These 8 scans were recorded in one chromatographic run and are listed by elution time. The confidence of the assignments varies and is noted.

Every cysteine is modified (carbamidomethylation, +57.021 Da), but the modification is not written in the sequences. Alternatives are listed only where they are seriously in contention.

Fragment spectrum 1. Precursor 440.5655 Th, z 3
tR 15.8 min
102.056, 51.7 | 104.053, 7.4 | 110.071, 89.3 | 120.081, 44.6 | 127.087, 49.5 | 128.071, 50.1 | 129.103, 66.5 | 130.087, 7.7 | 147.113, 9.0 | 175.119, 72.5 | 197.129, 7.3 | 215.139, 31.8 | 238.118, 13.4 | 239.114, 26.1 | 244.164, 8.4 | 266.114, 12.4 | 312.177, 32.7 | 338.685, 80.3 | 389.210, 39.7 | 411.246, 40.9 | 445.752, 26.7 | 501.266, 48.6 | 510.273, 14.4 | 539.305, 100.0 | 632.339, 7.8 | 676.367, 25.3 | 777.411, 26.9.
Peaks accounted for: none made
Best hit: no confident match
Neutral mass: 1318.675 Da

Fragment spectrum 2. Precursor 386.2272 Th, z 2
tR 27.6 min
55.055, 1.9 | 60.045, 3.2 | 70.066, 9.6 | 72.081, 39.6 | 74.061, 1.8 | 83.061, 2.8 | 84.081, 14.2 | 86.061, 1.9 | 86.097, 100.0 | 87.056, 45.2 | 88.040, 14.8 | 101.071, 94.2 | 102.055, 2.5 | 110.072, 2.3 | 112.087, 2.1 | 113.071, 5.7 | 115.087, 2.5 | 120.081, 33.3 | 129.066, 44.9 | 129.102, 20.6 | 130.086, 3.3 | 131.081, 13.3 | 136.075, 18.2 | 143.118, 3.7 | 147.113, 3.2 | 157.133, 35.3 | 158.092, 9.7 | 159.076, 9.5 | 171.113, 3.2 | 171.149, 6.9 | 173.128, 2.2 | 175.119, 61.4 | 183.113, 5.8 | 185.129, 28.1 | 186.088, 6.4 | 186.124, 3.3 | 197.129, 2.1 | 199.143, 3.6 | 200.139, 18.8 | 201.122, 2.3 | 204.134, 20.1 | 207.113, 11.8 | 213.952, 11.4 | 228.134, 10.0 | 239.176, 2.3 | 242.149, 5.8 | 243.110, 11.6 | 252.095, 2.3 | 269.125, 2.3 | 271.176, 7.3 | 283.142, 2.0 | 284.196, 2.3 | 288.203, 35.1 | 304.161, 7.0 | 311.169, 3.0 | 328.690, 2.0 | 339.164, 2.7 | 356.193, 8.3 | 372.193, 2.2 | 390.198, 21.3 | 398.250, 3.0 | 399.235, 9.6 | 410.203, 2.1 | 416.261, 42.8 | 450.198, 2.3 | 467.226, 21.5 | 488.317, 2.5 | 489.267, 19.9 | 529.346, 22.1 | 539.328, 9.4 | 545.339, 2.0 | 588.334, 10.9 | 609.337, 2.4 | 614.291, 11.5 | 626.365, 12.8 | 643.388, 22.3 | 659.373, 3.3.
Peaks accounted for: immonium L/I (86.097), immonium N (87.056), a2 (101.071), immonium R-NH3 (112.087), b2 (129.066), y1-NH3 (158.092), y1 (175.119), internal-AN (186.088), internal-NL-CO (200.139), internal-NL (228.134), internal-LQ (242.149), b3 (243.110), y2-NH3 (271.176), y2 (288.203), b4-NH3 (339.164), b4 (356.193), y3-H2O (398.250), y3-NH3 (399.235), y3 (416.261), b5-NH3 (467.226), y4 (529.346), y5-NH3 (626.365), y5 (643.388)
Best hit: GANLQIR
Estimated probability: 0.80
Other possibilities: none
Neutral mass: 770.440 Da
Likely interfering peptide: LAVVGEGK, charge 2, m/z 386.73; its peaks: y1 (147.113), b2 (185.129), y2 (204.134), b3 (284.196), y4 (390.198), y5 (489.267), y6 (588.334), y7 (659.373)

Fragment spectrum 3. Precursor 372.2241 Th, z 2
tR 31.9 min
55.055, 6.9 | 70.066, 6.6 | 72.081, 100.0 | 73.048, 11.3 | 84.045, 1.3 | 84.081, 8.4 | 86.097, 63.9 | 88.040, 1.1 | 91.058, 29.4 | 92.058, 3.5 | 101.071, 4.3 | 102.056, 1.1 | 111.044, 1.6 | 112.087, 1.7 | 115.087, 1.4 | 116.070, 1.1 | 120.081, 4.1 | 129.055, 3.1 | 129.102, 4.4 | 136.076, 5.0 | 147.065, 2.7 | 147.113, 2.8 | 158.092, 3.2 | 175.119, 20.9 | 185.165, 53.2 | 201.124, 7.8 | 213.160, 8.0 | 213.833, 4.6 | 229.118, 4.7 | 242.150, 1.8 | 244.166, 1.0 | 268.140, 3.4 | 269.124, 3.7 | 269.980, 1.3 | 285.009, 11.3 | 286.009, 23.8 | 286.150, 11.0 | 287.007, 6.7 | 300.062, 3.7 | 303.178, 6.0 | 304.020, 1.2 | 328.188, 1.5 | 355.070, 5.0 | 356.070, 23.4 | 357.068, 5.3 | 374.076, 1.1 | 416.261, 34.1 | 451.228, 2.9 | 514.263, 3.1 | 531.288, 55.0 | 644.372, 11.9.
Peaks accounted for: immonium V (72.081), immonium L/I (86.097), immonium D (88.040), immonium R-NH3 (112.087), y1-NH3 (158.092), y1 (175.119), a2 (185.165), internal-DL-CO (201.124), b2 (213.160), internal-DL (229.118), internal-LGA (242.150), y3-NH3 (286.150), y3 (303.178), b3 (328.188), y4 (416.261), y5-NH3 (514.263), y5 (531.288)
Best hit: IVDLGAR
Estimated probability: 0.20
Other possibilities: LVDLGAR (0.20)
The I/L forms fit the peaks equally well.
Neutral mass: 742.434 Da

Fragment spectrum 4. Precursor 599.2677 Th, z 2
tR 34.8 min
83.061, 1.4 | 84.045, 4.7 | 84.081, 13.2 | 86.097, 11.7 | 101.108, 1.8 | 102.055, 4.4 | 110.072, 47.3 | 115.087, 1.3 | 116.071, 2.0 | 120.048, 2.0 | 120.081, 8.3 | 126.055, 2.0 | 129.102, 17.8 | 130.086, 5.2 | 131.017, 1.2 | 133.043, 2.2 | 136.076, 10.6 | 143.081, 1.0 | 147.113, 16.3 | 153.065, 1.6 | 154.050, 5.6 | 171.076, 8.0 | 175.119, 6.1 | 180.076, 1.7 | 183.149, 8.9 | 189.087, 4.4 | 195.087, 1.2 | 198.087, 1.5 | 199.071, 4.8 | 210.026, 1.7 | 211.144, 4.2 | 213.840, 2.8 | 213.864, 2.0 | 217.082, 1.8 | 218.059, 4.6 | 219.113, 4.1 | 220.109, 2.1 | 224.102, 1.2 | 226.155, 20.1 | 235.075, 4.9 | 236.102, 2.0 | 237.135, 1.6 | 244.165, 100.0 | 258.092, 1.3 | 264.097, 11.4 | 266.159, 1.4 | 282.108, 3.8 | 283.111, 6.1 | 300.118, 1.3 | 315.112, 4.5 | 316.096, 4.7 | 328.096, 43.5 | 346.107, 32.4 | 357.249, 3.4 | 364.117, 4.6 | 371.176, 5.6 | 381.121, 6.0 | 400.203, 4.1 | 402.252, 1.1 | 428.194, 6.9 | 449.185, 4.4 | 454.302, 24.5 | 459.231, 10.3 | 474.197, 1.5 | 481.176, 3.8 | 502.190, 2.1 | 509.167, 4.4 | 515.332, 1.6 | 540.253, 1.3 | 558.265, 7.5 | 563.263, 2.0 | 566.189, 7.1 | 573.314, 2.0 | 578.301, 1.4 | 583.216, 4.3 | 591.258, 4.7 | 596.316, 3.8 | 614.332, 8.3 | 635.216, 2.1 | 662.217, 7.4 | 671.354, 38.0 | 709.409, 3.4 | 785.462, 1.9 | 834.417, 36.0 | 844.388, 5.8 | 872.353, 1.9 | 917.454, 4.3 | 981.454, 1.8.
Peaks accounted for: none made
Best hit: no peptide assigned
Neutral mass: 1196.521 Da

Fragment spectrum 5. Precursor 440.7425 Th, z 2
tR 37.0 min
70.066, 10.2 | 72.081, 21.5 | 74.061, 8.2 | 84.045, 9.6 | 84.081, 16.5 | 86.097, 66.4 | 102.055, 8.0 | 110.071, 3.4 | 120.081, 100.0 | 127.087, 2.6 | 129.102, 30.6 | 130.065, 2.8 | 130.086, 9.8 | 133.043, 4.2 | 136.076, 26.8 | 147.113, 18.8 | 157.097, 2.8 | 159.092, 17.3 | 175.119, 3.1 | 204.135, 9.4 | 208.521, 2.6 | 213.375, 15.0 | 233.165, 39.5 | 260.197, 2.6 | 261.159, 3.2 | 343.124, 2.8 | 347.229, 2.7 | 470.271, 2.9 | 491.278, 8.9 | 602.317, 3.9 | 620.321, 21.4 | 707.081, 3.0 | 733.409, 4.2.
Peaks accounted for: immonium E-H2O (84.045), immonium K-NH3 (84.081), immonium L/I (86.097), immonium E (102.055), immonium F (120.081), y1-H2O (129.102), y1-NH3 (130.086), y1 (147.113), a2 (233.165), y2 (260.197), b2 (261.159), y3 (347.229), y5 (491.278), y6-H2O (602.317), y6 (620.321), y7 (733.409)
Best hit: FLEGSSIK
Estimated probability: 0.95
Other possibilities: none
Modified residues: none; Calculated monoisotopic mass: 879.4702 Da; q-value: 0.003; Neutral mass: 879.470 Da

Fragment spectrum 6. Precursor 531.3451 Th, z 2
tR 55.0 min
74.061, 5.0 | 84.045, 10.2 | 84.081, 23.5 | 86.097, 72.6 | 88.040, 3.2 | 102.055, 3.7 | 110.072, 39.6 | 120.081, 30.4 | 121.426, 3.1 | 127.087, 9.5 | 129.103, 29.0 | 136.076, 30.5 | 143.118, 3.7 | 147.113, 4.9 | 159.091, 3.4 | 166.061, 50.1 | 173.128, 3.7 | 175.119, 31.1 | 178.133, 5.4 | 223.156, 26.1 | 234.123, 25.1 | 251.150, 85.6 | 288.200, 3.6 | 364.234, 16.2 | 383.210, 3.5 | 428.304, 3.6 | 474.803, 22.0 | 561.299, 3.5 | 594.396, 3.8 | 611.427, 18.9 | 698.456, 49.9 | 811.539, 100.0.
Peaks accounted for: none made
Best hit: none found
Neutral mass: 1060.676 Da

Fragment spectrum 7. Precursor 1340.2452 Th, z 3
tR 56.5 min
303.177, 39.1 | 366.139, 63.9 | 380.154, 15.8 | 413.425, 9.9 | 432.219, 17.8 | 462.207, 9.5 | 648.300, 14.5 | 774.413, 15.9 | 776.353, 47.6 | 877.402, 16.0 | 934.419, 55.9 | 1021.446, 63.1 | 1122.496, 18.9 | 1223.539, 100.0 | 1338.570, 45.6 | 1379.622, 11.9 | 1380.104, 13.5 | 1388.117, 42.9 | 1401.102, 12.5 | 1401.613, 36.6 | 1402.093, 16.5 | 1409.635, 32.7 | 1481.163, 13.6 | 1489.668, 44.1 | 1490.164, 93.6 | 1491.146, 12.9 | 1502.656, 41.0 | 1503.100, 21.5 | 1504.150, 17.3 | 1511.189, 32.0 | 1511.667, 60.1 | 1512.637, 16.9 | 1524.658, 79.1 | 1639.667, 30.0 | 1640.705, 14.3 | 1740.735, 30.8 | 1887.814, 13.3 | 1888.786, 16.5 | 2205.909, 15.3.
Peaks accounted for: none made
Best hit: unknown
Neutral mass: 4017.714 Da

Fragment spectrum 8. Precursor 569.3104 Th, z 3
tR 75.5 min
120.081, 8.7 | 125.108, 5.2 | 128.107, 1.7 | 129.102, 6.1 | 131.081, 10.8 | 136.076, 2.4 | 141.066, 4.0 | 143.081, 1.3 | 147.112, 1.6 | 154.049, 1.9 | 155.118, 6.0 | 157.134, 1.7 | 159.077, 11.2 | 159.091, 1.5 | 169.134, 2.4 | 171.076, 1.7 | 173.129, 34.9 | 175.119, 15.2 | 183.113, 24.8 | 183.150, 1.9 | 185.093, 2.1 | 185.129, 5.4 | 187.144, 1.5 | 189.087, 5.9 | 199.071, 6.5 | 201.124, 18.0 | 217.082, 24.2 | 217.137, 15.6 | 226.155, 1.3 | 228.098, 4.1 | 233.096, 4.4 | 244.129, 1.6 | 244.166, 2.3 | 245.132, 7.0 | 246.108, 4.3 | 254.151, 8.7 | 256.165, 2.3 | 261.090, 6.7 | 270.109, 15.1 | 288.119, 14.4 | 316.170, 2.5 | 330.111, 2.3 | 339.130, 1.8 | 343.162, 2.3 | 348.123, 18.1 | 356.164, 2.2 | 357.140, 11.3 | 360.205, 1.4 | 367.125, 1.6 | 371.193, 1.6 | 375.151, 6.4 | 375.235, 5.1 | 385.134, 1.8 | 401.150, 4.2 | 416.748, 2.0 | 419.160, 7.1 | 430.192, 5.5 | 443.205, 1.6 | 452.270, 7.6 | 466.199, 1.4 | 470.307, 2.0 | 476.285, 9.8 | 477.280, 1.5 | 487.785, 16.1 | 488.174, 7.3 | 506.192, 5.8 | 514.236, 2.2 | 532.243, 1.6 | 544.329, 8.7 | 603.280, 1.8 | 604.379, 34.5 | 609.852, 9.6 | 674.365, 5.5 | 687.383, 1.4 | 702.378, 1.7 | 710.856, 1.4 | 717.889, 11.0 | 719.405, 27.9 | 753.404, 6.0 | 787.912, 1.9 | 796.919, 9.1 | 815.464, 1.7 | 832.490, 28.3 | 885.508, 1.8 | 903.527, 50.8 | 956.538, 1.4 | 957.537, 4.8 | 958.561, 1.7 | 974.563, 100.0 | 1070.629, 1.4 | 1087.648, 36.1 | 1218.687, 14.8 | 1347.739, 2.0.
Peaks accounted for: none made
Best hit: none found
Neutral mass: 1704.909 Da

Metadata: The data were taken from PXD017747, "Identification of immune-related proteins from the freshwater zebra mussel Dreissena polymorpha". Taxonomy: Dreissena polymorpha. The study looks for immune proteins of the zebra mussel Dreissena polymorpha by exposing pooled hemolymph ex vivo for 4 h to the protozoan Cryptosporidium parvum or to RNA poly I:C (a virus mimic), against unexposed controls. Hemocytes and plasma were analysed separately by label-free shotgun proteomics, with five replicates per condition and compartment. Digestion protease: trypsin. These spectra were measured on Q Exactive HF.